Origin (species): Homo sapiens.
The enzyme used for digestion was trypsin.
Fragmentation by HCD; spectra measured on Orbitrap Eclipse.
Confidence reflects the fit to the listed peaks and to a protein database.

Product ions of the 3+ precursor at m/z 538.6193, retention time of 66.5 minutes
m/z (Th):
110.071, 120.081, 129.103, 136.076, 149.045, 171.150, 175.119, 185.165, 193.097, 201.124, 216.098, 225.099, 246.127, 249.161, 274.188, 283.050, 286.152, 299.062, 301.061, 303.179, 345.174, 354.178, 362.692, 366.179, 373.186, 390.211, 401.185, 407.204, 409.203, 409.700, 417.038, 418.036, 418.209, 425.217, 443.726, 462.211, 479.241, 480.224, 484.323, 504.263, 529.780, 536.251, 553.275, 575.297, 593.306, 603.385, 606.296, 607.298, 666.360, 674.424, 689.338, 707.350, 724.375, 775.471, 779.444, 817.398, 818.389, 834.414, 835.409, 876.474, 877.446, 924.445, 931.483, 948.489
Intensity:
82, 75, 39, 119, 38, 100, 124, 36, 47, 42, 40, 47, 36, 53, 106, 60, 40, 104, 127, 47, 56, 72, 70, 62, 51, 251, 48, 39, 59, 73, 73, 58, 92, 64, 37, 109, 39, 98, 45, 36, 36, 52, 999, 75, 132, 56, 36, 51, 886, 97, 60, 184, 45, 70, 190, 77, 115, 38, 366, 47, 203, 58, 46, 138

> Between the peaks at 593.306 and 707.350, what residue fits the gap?
The residue mass of asparagine (N) is 114.043, which matches the gap of 114.044.

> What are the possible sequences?
EVHNLNQLLYSQR (0.99)

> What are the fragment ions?
110.071 = immonium H, 136.076 = immonium Y, 175.119 = y1, 201.124 = a2, 216.098 = int(SQ), 286.152 = y2-NH3, 303.179 = y2, 345.174 = b6-H2O(2+), 354.178 = b6(2+), 366.179 = b3, 373.186 = y3-NH3, 390.211 = y3, 409.203 = b7-H2O(2+), 418.209 = b7(2+), 462.211 = b4-H2O, 479.241 = int(HNLN), 480.224 = b4, 536.251 = y4-NH3, 553.275 = y4, 575.297 = b5-H2O, 593.306 = b5, 666.360 = y5, 689.338 = b6-H2O, 707.350 = b6, 779.444 = y6, 817.398 = b7-H2O, 818.389 = b7-NH3, 835.409 = b7, 948.489 = b8

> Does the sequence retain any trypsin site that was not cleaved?
None present.